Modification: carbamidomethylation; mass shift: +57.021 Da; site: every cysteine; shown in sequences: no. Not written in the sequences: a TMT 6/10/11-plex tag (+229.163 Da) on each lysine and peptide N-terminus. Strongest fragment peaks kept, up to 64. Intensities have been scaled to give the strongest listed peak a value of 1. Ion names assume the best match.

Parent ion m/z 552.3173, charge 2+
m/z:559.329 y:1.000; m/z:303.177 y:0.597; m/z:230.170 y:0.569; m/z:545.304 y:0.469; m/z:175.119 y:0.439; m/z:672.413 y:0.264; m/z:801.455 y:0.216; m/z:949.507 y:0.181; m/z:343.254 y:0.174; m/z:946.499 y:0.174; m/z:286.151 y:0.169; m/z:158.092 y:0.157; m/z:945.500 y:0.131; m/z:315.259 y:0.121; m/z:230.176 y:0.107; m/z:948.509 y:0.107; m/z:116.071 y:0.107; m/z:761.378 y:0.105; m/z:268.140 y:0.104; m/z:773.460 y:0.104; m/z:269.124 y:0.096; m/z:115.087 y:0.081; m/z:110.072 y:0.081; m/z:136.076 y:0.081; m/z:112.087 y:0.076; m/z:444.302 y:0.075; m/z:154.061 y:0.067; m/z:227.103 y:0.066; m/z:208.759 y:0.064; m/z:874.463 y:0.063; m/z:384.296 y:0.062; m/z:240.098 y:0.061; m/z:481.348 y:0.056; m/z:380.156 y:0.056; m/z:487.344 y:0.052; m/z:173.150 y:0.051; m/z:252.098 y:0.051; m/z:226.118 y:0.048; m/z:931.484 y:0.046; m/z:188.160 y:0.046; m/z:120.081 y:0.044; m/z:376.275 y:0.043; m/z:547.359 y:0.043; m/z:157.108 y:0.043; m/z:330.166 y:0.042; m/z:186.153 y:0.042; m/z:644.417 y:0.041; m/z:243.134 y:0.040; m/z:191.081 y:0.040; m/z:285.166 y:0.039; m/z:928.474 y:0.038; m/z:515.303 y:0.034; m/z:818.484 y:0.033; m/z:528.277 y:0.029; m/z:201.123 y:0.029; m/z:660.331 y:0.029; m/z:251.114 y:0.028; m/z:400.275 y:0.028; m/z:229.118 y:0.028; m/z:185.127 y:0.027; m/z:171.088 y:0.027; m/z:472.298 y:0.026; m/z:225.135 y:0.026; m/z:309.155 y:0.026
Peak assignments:
mz,ion
175.12,y1
303.18,y2
545.30,y4
660.33,y5
761.38,y6
343.25,b1
444.30,b2
559.33,b3
672.41,b4
801.46,b5
157.11,y1-H2O
158.09,y1-NH3
285.17,y2-H2O
286.15,y2-NH3
528.28,y4-NH3
315.26,a1
644.42,a4
773.46,a5
201.12,internal DL-CO
229.12,internal DL
243.13,internal LE
330.17,internal TDL
112.09,immonium R-NH3
230.17,tag ion
Rank 1: LTDLEQR
Assignment confidence: 0.99
Formula: C44[13C]4H83N12[15N]O16
Theoretical neutral mass: 1102.6185 Da
Explained intensity: 66%
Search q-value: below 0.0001
Neutral mass: 1102.620 Da

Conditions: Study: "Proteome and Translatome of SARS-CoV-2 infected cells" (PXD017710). Sample source (organism): Homo sapiens. Experimental condition: run type: fraction series; material: cells; fraction: 2. Protein cleavage by trypsin. Instrument used: Q Exactive HF. Fragmentation used: HCD.